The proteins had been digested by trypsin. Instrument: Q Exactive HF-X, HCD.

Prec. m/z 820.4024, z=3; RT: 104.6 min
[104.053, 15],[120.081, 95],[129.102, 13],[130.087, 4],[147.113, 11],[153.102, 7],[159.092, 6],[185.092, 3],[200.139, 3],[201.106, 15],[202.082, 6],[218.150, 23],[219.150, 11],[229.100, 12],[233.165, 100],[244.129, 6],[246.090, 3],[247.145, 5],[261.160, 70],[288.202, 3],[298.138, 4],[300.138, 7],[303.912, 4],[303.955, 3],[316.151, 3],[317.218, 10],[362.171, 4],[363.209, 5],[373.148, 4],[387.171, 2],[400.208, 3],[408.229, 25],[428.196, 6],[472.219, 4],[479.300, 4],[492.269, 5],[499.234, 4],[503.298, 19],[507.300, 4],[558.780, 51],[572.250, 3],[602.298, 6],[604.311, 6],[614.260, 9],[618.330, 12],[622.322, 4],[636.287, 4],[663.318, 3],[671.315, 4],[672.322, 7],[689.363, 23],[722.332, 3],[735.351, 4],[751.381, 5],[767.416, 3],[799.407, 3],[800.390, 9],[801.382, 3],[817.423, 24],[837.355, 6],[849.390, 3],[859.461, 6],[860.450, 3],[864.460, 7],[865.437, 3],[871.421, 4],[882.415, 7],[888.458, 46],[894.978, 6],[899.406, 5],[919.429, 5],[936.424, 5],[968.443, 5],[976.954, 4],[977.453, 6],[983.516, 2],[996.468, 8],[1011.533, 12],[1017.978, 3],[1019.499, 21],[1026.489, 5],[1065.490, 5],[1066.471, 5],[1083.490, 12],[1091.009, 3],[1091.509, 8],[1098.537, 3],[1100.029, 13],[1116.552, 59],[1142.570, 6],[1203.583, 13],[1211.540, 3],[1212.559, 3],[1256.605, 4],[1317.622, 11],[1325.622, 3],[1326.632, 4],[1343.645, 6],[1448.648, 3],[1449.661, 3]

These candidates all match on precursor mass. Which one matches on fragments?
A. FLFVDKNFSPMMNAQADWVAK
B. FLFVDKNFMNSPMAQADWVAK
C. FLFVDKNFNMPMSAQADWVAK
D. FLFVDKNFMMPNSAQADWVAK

Result: B, FLFVDKNFMNSPMAQADWVAK. A count of matched b and y ions gives 20 for A, 27 for B, 22 for C and 21 for D.

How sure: 0.99
Matched peaks:
233.17,a2
120.08,immonium F
261.16,b2
1116.55,y10
558.78,y10(2+)
888.46,y8
408.23,b3
817.42,y7
689.36,y6
218.15,y2
1019.50,y9
503.30,y4
104.05,immonium M
201.11,PM-28 internal
1100.03,y19(2+)
1203.58,y11
129.10,y1-18
1011.53,b8
229.10,PM internal
618.33,y5
147.11,y1
1317.62,y12
219.15,FV-28 internal
317.22,y3
614.26,PMAQAD internal
800.39,y7-17
1091.51,y19-17(2+)
864.46,b7
300.14,PMA internal
672.32,b11(2+)
1142.57,b9
159.09,immonium W
604.31,b5-18
1343.65,b11
244.13,DK internal
428.20,PMAQ internal
602.30,y11(2+)
977.45,y17(2+)+i
202.08,NS internal
968.44,y17-17(2+)
247.15,FV internal
1026.49,y18(2+)
362.17,FVD internal
130.09,y1-17
622.32,b5
507.30,b4
479.30,a4
1326.63,b11-17
499.23,PMAQA internal
976.95,y17(2+)
1256.61,b10
472.22,ADWV internal
663.32,b11-18(2+)
246.09,MN internal
1017.98,y18-17(2+)
185.09,SP internal
200.14,y2-18
1098.54,y10-18
1091.01,y19-18(2+)
400.21,y7-18(2+)
799.41,y7-18
387.17,SPMA internal